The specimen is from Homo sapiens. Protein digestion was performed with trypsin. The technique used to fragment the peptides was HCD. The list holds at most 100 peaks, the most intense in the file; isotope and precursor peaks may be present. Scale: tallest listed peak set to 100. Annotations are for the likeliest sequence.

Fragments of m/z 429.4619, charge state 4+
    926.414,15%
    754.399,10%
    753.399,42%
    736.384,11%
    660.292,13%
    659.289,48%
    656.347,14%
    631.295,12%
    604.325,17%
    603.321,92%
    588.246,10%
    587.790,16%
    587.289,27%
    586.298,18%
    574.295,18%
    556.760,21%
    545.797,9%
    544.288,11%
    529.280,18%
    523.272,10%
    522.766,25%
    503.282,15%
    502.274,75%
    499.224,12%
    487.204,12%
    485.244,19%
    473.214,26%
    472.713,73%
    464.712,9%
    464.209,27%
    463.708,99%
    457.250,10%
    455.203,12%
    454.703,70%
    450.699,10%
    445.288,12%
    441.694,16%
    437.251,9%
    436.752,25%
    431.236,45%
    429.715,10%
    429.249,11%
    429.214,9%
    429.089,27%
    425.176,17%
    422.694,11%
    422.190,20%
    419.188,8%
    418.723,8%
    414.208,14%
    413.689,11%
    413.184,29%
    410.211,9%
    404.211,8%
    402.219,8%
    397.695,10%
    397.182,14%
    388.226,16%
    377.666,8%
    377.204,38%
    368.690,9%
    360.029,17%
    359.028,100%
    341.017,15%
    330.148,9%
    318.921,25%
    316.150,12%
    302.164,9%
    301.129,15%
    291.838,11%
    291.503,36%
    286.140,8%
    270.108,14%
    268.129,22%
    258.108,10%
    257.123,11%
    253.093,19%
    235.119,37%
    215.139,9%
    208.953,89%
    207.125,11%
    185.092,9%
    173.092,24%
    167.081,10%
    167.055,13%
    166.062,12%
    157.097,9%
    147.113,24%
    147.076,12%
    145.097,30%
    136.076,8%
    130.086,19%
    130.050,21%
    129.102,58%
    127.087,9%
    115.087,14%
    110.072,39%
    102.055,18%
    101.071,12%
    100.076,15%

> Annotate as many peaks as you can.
[(147.076, "y1+"), (431.236, "y3+"), (502.274, "y4+"), (603.321, "y5+"), (302.164, "y5++"), (173.092, "b2+"), (425.176, "b4+"), (659.289, "b6+"), (330.148, "b6++"), (422.190, "b8++"), (472.713, "b9++"), (556.760, "b11++"), (130.050, "y1-NH3+"), (257.123, "y2-H2O+"), (258.108, "y2-NH3+"), (414.208, "y3-NH3+"), (485.244, "y4-NH3+"), (586.298, "y5-NH3+"), (656.347, "y6-H2O+"), (753.399, "y7-H2O+"), (377.204, "y7-H2O++"), (270.108, "b3-H2O+"), (413.184, "b8-H2O++"), (926.414, "b9-H2O+"), (463.708, "b9-H2O++"), (145.097, "a2+"), (397.182, "a4+"), (631.295, "a6+"), (157.097, "internal PS-CO"), (167.081, "internal PS-H2O"), (185.092, "internal PS"), (207.125, "internal HP-CO"), (235.119, "internal HP"), (253.093, "internal DH"), (268.129, "internal PST-H2O"), (286.140, "internal PST"), (457.250, "internal TARQ"), (487.204, "internal DHPH"), (101.071, "Imm-Q"), (110.072, "Imm-H"), (413.689, "b8-H2O++ isotope"), (422.694, "b8++ isotope"), (464.209, "b9-H2O++ isotope"), (464.712, "b9-H2O++ 2nd isotope"), (473.214, "b9++ isotope"), (503.282, "y4+ isotope"), (604.325, "y5+ isotope"), (660.292, "b6+ isotope"), (754.399, "y7-H2O+ isotope")]

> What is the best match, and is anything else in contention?
ATDHPHPSTPATARQQ (prob. 0.99)

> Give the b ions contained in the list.
b2, b4, b6, b8, b9 and b11.

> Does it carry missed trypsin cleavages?
Missed cleavage count: 1; located after R14.

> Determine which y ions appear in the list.
y1, y3, y4 and y5.